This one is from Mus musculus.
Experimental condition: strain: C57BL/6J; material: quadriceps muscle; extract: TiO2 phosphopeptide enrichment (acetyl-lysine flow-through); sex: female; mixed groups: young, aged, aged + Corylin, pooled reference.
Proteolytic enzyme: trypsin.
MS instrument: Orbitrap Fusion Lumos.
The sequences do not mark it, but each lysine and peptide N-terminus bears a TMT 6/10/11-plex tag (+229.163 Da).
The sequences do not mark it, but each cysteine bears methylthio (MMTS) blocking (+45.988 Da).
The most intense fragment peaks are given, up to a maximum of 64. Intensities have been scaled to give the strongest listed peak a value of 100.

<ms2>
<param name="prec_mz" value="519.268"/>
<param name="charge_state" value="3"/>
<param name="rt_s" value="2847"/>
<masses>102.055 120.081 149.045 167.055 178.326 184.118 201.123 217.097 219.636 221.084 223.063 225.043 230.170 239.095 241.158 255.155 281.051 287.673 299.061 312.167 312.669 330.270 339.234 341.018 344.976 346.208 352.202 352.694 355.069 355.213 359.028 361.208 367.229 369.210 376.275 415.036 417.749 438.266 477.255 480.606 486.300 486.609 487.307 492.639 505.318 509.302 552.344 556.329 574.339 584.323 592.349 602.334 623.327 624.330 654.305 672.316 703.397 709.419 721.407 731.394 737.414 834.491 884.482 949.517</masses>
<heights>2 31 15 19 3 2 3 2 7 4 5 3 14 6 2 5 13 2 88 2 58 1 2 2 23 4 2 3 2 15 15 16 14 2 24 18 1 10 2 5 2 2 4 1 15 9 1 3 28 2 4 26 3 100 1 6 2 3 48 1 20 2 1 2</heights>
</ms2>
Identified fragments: 376.275 is y1+, 505.318 is y2+, 672.316 is y3+, 367.229 is b1+, 184.118 is b1++, 438.266 is b2+, 219.636 is b2++, 509.302 is b3+, 255.155 is b3++, 624.330 is b4+, 312.669 is b4++, 737.414 is b5+, 369.210 is b5++, 884.482 is b6+, 487.307 is y2-H2O+, 574.339 is y3-H3PO4+, 654.305 is y3-H2O+, 287.673 is y3-H3PO4++, 721.407 is y4-H3PO4+, 361.208 is y4-H3PO4++, 834.491 is y5-H3PO4+, 417.749 is y5-H3PO4++, 949.517 is y6-H3PO4+, 477.255 is b7-H3PO4++, 339.234 is a1+, 709.419 is a5+, 486.609 is parent-H3PO4+++, 102.055 is imm. E, 120.081 is imm. F, 230.170 is tag ion
Top candidate: HAADIFS[Phospho]EK (prob. 99%)
Matched intensity: 59% | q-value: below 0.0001 | Order not shown by the fragments: none